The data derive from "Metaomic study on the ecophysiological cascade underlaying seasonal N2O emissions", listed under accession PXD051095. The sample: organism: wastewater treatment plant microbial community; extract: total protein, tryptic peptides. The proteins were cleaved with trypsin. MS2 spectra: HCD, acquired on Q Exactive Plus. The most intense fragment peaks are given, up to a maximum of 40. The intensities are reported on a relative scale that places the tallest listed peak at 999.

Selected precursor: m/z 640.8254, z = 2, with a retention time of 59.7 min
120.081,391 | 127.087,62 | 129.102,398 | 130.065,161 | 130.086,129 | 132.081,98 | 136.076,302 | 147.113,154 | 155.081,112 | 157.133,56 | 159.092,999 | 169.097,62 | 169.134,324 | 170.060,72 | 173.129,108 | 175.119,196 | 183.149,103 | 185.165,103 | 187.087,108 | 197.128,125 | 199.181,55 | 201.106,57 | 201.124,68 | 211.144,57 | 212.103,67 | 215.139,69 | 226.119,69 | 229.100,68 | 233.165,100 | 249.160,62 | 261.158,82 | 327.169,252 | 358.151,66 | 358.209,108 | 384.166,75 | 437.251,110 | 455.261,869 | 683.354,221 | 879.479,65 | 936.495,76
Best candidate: GTWGPVPMPPNK (99%)
Precursor neutral mass: 1279.636 Da
Peak labels:
120.081,391 = ? | 127.087,62 = internal GP-CO | 129.102,398 = y1-H2O+ | 130.065,161 = ? | 130.086,129 = y1-NH3+ | 132.081,98 = ? | 136.076,302 = ? | 147.113,154 = y1+ | 155.081,112 = internal GP | 157.133,56 = ? | 159.092,999 = immonium W | 169.097,62 = ? | 169.134,324 = internal PV-CO | 170.060,72 = ? | 173.129,108 = ? | 175.119,196 = ? | 183.149,103 = ? | 185.165,103 = ? | 187.087,108 = ? | 197.128,125 = internal PV | 199.181,55 = ? | 201.106,57 = internal PM-CO | 201.124,68 = ? | 211.144,57 = ? | 212.103,67 = internal PN | 215.139,69 = ? | 226.119,69 = ? | 229.100,68 = internal PM | 233.165,100 = ? | 249.160,62 = ? | 261.158,82 = y2+ | 327.169,252 = ? | 358.151,66 = ? | 358.209,108 = y3+ | 384.166,75 = b4-H2O+ | 437.251,110 = y4-H2O+ | 455.261,869 = y4+ | 683.354,221 = y6+ | 879.479,65 = y8+ | 936.495,76 = y9+